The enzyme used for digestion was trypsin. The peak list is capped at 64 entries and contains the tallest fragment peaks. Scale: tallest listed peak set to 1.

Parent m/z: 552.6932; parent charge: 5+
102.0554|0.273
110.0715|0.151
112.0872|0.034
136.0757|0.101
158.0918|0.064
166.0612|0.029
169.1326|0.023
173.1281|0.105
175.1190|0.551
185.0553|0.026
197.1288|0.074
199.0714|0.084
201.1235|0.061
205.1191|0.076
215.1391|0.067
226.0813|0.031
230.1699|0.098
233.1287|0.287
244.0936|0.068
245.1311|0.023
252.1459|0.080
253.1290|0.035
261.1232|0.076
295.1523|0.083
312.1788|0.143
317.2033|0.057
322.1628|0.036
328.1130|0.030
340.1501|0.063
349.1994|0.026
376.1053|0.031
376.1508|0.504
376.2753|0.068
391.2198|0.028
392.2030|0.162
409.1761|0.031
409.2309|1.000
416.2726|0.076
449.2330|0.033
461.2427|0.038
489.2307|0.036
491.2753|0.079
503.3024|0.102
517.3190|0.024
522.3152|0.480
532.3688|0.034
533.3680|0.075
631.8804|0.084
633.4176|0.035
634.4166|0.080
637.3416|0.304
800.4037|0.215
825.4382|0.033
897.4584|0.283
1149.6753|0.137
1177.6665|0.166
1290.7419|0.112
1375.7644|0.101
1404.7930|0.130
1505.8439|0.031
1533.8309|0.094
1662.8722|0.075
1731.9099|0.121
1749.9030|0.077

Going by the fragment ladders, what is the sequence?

From precursor m/z 552.6932 and charge 5+, the neutral mass comes to 2758.430 Da.

From a start of water plus a proton (19.018), the y ions read from the C-terminal end:
y1 175.1190: +156.1012 = R
y2 312.1788: +137.0598 = H
y3 409.2309: +97.0521 = P
y4 522.3152: +113.0843 = L/I
y5 637.3416: +115.0264 = D
y6 800.4037: +163.0621 = Y
y7 897.4584: +97.0547 = P
Taking the last y ion from MH+ leaves 1861.98 = a gap of unknown composition

Reading the b ions from the N-terminus, with a proton (1.007) as the start:
b1 317.2033: +316.1960 = S with the terminal +229.16
b2 416.2726: +99.0693 = V
b3 503.3024: +87.0298 = S
b? 825.4382: +322.1358 = a gap of unknown composition
b? 1177.6665: +352.2283 = a gap of unknown composition
b? 1290.7419: +113.0754 = L/I
b? 1404.7930: +114.0511 = N
b? 1533.8309: +129.0379 = E
b? 1662.8722: +129.0413 = E
b? 1749.9030: +87.0308 = S

The complement of y 897.4584 lies 113.08 from b 1749.9030: L/I

Putting the steps together: [TMT6plex]-SVS[gap 322.1358][gap 352.2283]LNEESLPYDLPHR. This is not a full sequence. Each L may be isoleucine.

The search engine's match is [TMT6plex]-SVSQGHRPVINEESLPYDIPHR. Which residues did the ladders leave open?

Gap 322.1358 -> QGH (322.139)
Gap 352.2283 -> RPV (352.222)
Its calculated mass is 2758.435 Da, and the precursor gives 2758.430.

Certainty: high
Peak identities:
102.0554 E immonium
110.0715 H immonium
112.0872 R-NH3 immonium
136.0757 Y immonium
158.0918 y1-NH3
169.1326 internal PV-CO
173.1281 internal SL-CO
175.1190 y1
197.1288 internal PV
201.1235 internal SL
205.1191 y3 2+
226.0813 internal NE-H2O
230.1699 whole tag
233.1287 internal PY-CO
244.0936 internal NE
261.1232 internal PY
295.1523 y2-NH3
312.1788 y2
317.2033 b1
376.1508 internal PYD
391.2198 y3-H2O
392.2030 y3-NH3
409.2309 y3
416.2726 b2
449.2330 y7 2+
461.2427 internal SLPY
489.2307 internal LPYD
491.2753 b7 2+
503.3024 b3
522.3152 y4
637.3416 y5
800.4037 y6
825.4382 b6
897.4584 y7
1149.6753 a9
1177.6665 b9
1290.7419 b10
1404.7930 b11
1505.8439 a12
1533.8309 b12
1662.8722 b13
1731.9099 b14-H2O
1749.9030 b14